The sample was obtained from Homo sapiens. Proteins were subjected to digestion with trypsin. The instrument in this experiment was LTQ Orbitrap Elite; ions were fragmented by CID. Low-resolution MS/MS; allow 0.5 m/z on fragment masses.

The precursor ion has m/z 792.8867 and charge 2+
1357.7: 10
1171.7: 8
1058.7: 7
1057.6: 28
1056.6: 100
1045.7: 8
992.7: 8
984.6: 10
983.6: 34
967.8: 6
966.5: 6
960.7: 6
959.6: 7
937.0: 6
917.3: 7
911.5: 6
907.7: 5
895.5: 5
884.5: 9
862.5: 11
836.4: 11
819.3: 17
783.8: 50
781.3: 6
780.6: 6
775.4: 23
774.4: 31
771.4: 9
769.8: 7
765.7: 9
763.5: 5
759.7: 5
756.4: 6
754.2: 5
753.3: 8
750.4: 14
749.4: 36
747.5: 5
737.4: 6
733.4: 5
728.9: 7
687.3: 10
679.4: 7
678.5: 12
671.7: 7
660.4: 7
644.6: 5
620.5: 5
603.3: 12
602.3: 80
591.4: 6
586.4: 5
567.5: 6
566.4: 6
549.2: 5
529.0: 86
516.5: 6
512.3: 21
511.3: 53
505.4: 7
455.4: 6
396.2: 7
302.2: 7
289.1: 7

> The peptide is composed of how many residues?
The peptide has 14 residues.

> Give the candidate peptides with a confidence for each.
QVGEDPPLFPSENR
Est. probability: 0.99

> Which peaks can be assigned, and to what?
y2 289.1
b4-H2O 396.2
y4 505.4
b5-H2O 511.3
y9 2+ 529.0
y10 2+ 586.4
y5 602.3
y5 13C 603.3
y13 2+ 728.9
y6 749.4
y6 13C 750.4
precursor-H2O 2+ 783.8
b8-NH3 819.3
b8 836.4
y7 862.5
y8 959.6
b9-NH3 966.5
b9 983.6
b9 13C 984.6
y9 1056.6
y9 13C 1057.6
y10 1171.7
y12 1357.7

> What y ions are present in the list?
y2, y4, y5, y6, y7, y8, y9, y10, y12 and y13.